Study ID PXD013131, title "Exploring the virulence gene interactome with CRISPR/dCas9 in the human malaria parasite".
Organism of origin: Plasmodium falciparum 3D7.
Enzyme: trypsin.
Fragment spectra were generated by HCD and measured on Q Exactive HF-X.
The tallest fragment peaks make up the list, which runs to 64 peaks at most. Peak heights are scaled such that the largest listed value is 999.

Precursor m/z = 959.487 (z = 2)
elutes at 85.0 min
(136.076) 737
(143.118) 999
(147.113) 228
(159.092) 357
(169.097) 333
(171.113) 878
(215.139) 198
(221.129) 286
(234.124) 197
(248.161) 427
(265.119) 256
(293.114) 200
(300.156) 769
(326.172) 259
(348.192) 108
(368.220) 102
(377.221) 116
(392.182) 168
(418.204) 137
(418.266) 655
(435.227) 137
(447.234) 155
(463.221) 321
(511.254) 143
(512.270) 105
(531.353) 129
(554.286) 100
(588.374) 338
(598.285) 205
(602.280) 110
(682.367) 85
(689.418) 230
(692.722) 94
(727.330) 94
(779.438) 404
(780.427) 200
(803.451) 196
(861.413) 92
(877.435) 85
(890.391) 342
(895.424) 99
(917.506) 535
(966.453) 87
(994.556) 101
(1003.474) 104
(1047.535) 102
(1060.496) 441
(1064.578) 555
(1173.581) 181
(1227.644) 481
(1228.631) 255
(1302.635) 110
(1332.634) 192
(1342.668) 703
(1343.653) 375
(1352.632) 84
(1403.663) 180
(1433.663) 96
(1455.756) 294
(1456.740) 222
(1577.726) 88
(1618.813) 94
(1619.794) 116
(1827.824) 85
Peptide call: GIEYLDYFNNTGIGITK (confident, 99%)
Modifications: none; Elemental formula: C88H132N20O28; Bonds covered: 13 of 16; Source protein: Phospholipase, putative (PF3D7_0629300, C6KTC8); Location: 531-547; Observed mass: 1916.959 Da; Stretches of unproven order: G1-I2, G14-I15
Matched peaks: 143.118 = a2; 171.113 = b2; 300.156 = b3; 136.076 = imm Y; 1342.668 = y12; 418.266 = y4; 1064.578 = y10; 917.506 = y9; 1227.644 = y11; 248.161 = y2; 588.374 = y6; 463.221 = b4; 1455.756 = y13; 265.119 = int EY-CO; 689.418 = y7; 147.113 = y1; 293.114 = int EY; 215.139 = int IT; 392.182 = int YLD; 435.227 = a4; 531.353 = y5; 1618.813 = y14